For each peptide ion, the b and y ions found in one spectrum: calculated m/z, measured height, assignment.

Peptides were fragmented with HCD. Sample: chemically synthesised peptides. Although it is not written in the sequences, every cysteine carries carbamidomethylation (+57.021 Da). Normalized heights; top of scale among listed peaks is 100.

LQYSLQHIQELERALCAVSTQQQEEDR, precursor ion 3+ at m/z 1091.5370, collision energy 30
[175.119,44] y1
[242.150,79] b2
[290.146,18] y2
[405.213,21] b3
[419.188,9] y3
[492.245,18] b4
[548.231,3] y4
[676.290,9] y5
[733.388,9] b6
[804.348,9] y6
[819.934,6] b13++
[855.452,21] b14++
[870.447,26] b7
[895.926,21] y15++
[911.994,18] b15++
[932.407,12] y7
[960.447,9] y16++
[983.531,21] b8
[992.009,12] b16++
[1016.989,21] y17++
[1027.528,21] b17++
[1033.454,15] y8
[1077.062,24] b18++
[1081.511,21] y18++
[1111.589,9] b9
[1120.487,47] y9
[1145.540,59] y19++
[1202.082,53] y20++
[1219.555,15] y10
[1240.632,6] b10
[1270.612,100] y21++
[1290.592,12] y11
[1334.641,47] y22++
[1450.623,15] y12
[1516.231,41] y25++
[1549.746,9] b26++

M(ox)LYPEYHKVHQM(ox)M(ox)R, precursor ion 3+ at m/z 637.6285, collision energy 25
[261.127,27] b2
[367.657,2] y5++
[424.190,34] b3
[549.768,2] y8++
[589.289,3] b9++
[597.248,1] y4
[631.300,6] y9++
[695.821,2] y10++
[734.307,2] y5
[744.348,100] y11++
[825.879,52] y12++
[833.376,2] y6
[882.421,5] y13++

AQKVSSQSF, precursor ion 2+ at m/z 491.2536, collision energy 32
[166.086,70] y1
[200.103,45] b2
[253.118,58] y2
[328.198,7] b3
[365.198,1] b7++
[381.177,4] y3
[408.714,1] b8++
[427.266,25] b4
[514.298,10] b5
[555.241,4] y5
[601.330,5] b6
[654.309,13] y6
[729.389,11] b7
[782.404,100] y7
[816.421,5] b8
[910.463,3] y8